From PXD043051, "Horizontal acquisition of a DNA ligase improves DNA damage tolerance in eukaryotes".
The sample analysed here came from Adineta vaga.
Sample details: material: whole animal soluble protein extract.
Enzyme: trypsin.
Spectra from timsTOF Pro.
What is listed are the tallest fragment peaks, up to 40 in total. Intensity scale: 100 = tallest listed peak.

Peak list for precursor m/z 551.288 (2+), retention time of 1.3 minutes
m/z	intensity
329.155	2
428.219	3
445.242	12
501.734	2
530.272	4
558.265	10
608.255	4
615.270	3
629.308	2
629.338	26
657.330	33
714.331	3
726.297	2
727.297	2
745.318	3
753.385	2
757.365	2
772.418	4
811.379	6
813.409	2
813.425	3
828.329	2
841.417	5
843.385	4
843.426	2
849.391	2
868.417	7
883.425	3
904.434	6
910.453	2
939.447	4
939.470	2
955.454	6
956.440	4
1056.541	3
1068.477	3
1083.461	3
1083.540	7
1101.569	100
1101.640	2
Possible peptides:
  RGDTQVPSNK | near certain
Matched intensity: 67% | Precursor neutral mass: 1100.561 Da
Peak assignments:
| m/z | ion |
|---|---|
| 445.242 | y4 |
| 329.155 | b3 |
| 558.265 | b5 |
| 657.330 | b6 |
| 841.417 | b8 |
| 955.454 | b9 |
| 428.219 | y4-17 |
| 629.338 | a6 |
| 813.425 | a8 |
| 1101.569 | parent |